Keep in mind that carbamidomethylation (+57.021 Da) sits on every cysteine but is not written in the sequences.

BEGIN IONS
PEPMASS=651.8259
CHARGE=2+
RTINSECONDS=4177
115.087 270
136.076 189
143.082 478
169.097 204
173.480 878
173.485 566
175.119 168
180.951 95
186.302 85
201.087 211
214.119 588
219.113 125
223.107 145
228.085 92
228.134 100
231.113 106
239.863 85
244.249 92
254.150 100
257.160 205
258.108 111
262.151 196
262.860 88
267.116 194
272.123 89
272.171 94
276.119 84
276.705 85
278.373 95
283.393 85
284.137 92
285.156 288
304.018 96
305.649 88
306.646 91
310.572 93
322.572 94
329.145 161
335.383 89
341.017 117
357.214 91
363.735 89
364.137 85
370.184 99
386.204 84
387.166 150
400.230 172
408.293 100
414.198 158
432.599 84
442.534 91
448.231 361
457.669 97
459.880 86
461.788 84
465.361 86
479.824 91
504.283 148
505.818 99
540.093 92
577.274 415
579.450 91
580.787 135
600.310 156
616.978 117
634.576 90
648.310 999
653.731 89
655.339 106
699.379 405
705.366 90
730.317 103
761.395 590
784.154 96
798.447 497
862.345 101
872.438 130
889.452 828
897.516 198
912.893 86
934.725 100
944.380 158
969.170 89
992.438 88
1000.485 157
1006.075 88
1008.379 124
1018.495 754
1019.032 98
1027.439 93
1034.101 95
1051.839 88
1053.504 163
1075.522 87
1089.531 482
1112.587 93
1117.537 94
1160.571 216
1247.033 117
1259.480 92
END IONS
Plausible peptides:
1. AAAAEQLAEWSR (0.99)
Modified residues: none
Chemical formula: C56H87N17O19
Calculated monoisotopic mass: 1301.6364 Da
Mass error: +0.6 ppm
Protein: SRP54-type proteins GTP-binding domain-containing protein (CHLRE_05g241450v5, A0A2K3DT85)
Position in protein: 203-214
Protein's organism: Chlamydomonas reinhardtii
Precursor neutral mass: 1301.637 Da
Residues whose order the peaks leave open: none
Assigned peaks: 115.087 (a2) | 143.082 (b2) | 175.119 (y1) | 201.087 (int. AE) | 214.119 (b3) | 257.160 (a4) | 258.108 (int. EQ) | 262.151 (y2) | 272.123 (int. AAE) | 285.156 (b4) | 329.145 (int. AEQ) | 386.204 (a5) | 387.166 (int. AEW) | 414.198 (b5) | 448.231 (y3) | 577.274 (y4) | 580.787 (y10²⁺) | 648.310 (y5) | 655.339 (b7) | 761.395 (y6) | 889.452 (y7) | 1000.485 (y8-H2O) | 1018.495 (y8) | 1089.531 (y9) | 1160.571 (y10)

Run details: Taxon: Chlamydomonas reinhardtii. Sample details: material: soluble secretome of mating gametes; extract: SDS-PAGE gel slice, tryptic digest. Protein digestion was performed with trypsin. Tandem mass spectra were obtained on Orbitrap Fusion by means of HCD fragmentation.